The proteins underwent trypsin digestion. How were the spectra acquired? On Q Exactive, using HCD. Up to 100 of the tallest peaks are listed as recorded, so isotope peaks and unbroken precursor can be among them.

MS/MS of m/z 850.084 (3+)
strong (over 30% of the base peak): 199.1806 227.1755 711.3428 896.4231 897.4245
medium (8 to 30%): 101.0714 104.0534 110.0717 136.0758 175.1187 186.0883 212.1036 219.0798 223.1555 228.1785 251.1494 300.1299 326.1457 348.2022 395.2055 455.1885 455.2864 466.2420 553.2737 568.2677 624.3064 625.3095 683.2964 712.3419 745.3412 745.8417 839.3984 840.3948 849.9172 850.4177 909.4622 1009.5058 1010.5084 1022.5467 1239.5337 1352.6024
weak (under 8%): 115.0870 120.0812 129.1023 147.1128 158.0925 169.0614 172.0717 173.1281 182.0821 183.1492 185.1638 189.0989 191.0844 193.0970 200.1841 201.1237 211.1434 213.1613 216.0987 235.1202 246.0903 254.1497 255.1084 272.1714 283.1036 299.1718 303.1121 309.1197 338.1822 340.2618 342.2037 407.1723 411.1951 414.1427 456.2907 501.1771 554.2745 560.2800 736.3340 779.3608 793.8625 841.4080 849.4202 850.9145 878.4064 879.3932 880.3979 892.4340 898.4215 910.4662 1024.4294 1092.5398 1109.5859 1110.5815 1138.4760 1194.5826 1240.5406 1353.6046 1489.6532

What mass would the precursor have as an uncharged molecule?
Subtract 1.00728 from the m/z and multiply the result by 3: 2547.230 Da.

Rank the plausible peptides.
LLLDPNNELSMNGQLGQSASAGYR [firm]

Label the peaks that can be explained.
101.0714 is immonium Q; 104.0534 is immonium M; 136.0758 is immonium Y; 158.0925 is y1-NH3; 172.0717 is int NG; 173.1281 is int LS-CO; 175.1187 is y1; 186.0883 is int GQ; 191.0844 is int SM-CO; 199.1806 is a2; 200.1841 is a2 M+1; 201.1237 is int LS; 212.1036 is int PN; 216.0987 is int QS; 219.0798 is int SM; 227.1755 is b2; 228.1785 is b2 M+1; 246.0903 is int MN; 299.1718 is int GQL; 300.1299 is int NGQ; 303.1121 is int MNG; 326.1457 is int PNN; 338.1822 is y2; 340.2618 is b3; 342.2037 is int LLD; 395.2055 is y3; 411.1951 is y8-H2O(2+); 455.1885 is int PNNE; 455.2864 is b4; 456.2907 is b4 M+1; 466.2420 is y4; 553.2737 is y5; 554.2745 is y5 M+1; 560.2800 is y11-H2O(2+); 624.3064 is y6; 625.3095 is y6 M+1; 711.3428 is y7; 712.3419 is y7 M+1; 839.3984 is y8; 840.3948 is y8 M+1; 878.4064 is y9-H2O; 879.3932 is y9-NH3; 880.3979 is y9-NH3 M+1; 892.4340 is b8-NH3; 896.4231 is y9; 897.4245 is y9 M+1; 898.4215 is y9 M+2; 909.4622 is b8; 910.4662 is b8 M+1; 1009.5058 is y10; 1010.5084 is y10 M+1; 1022.5467 is b9; 1109.5859 is b10; 1110.5815 is b10 M+1; 1194.5826 is y12

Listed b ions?
b2, b3, b4, b8, b9 and b10.